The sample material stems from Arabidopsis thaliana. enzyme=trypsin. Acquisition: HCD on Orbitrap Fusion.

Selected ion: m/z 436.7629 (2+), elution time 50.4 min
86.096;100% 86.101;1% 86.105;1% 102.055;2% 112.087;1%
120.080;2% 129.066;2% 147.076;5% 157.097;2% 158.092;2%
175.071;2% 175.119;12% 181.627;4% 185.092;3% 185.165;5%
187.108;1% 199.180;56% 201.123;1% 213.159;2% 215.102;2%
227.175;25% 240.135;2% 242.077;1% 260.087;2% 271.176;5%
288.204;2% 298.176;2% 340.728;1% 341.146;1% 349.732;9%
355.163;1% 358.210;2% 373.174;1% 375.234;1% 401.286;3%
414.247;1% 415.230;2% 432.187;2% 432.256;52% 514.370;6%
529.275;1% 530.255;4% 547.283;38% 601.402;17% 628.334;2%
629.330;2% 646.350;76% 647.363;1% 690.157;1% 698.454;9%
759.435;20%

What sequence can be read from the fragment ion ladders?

The precursor ion (m/z 436.7629, charge 2+) has a neutral mass of 871.511 Da.

Stepping through the y ions from the C-terminus, beginning from water plus a proton (19.018):
y1 175.119: +156.101 = R
y2 288.204: +113.085 = L/I
y3 375.234: +87.030 = S
y4 432.256: +57.022 = G
y5 547.283: +115.027 = D
y6 646.350: +99.067 = V
y7 759.435: +113.085 = L/I
Interval from the last y ion to the full peptide (MH+): 113.08 = L/I

Match = ILVDGSLR, mass (calc.) = 871.513 Da. Note that the steps do not separate L from I.

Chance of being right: 99%
Labelled peaks: y1 175.119, y2 288.204, y3 375.234, y4 432.256, y5 547.283, y6 646.350, y7 759.435, b2 227.175, y1-NH3 158.092, y2-NH3 271.176, y3-NH3 358.210, y4-H2O 414.247, y4-NH3 415.230, y5-H2O 529.275, y5-NH3 530.255, y6-NH3 629.330, a2 199.180, int LV-CO 185.165, int VD-CO 187.108, int SL 201.123, int LV 213.159, int VD 215.102, int DGS-H2O 242.077, int DGS 260.087, int DGSL 373.174, imm. L/I 86.096, imm. R-NH3 112.087
Probable second peptide in the scan: SSPSLLLR (2+), giving b2 175.071, y3 401.286, y4 514.370, y5 601.402, y6 698.454